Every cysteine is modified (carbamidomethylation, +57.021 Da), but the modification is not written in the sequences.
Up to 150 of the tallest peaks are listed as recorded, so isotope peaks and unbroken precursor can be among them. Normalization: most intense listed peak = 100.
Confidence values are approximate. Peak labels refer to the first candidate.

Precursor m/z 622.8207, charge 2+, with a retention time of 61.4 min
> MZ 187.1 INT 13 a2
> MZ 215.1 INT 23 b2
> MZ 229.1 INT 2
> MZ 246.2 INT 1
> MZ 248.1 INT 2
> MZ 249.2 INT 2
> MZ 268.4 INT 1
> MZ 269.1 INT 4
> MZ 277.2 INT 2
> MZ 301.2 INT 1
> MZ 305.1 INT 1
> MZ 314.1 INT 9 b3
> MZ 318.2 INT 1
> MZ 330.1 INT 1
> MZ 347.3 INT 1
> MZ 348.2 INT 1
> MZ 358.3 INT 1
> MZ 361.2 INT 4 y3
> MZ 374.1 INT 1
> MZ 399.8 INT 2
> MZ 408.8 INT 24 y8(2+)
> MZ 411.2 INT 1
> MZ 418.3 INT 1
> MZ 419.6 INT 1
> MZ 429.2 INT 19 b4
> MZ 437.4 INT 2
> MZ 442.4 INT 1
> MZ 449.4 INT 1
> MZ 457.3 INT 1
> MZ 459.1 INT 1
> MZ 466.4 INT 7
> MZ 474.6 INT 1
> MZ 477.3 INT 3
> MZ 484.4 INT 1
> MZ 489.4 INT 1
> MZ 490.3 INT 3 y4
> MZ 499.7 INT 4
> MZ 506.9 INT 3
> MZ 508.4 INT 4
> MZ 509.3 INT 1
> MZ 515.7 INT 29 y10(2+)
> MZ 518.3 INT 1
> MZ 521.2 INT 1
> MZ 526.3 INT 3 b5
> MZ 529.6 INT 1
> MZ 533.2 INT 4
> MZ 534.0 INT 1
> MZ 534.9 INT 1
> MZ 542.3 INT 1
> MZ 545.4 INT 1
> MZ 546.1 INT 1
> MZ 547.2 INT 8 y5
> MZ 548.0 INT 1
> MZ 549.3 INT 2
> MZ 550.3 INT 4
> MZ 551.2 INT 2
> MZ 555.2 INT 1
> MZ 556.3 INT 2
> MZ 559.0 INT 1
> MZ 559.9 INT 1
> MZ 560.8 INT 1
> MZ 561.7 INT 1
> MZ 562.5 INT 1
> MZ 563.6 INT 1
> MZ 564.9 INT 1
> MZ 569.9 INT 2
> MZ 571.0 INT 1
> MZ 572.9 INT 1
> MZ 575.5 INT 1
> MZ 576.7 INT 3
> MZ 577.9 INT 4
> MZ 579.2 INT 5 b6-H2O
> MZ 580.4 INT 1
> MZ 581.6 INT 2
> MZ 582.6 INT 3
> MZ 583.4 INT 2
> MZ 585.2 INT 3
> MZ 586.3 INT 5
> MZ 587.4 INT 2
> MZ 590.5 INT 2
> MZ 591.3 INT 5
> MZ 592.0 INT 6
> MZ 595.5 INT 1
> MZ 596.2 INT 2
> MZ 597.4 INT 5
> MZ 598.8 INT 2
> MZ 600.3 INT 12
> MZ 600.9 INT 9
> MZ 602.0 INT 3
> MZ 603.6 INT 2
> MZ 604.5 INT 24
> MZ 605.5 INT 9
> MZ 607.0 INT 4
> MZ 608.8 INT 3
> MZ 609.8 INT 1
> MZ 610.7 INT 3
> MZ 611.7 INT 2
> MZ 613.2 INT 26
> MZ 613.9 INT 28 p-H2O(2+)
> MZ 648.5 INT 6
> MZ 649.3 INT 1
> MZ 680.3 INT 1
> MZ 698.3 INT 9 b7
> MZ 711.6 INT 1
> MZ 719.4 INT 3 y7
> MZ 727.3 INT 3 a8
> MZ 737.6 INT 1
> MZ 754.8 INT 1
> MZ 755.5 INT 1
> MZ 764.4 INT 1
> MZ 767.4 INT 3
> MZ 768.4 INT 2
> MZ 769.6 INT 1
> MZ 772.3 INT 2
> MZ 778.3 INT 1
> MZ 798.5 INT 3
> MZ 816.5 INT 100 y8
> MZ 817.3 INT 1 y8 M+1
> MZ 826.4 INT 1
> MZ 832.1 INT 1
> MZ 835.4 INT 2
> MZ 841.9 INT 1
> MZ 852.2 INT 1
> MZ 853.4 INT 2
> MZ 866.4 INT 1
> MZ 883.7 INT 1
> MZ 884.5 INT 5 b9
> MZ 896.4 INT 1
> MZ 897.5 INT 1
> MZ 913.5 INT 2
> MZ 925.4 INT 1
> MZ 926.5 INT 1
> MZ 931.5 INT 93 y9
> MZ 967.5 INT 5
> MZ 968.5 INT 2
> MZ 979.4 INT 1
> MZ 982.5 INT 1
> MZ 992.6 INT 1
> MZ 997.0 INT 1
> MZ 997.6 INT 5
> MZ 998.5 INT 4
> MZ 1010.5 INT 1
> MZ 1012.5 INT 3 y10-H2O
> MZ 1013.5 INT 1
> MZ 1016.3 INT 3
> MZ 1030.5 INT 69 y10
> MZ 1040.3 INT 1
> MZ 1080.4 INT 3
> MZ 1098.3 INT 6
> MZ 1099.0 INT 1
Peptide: DVVDPATGELTK, 99%
Elemental formula: C53H89N13O21
Monoisotopic mass: 1243.6296 Da
Precursor error: -2.2 ppm
Explained intensity: 59%
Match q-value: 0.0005
Source protein: Serine/threonine-protein kinase PKH1 (PKH1, Q03407)
Organism: Saccharomyces cerevisiae
Measured neutral mass: 1243.627 Da
Residues whose order the peaks leave open: D1-V2, A6-T7, L10-K12

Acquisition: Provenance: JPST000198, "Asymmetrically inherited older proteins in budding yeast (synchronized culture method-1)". Sample organism: Saccharomyces cerevisiae. The study looks for older proteins that are asymmetrically kept by budding yeast mother cells during division. Cells were synchronized in G1 with alpha-factor mating pheromone, then grown through one cycle while newly made proteins were labelled with a stable isotope amino acid. Mother and daughter cells were then separated and analysed in three datasets, each split into fractions. Sample details: material: daughter cells; treatment: alpha-factor synchronization; time: one cell cycle after G1 release; fraction: fraction 1. Protein digestion was performed with trypsin. The instrument was LTQ Orbitrap. Fragments were measured at unit resolution, so match them within 0.5 m/z.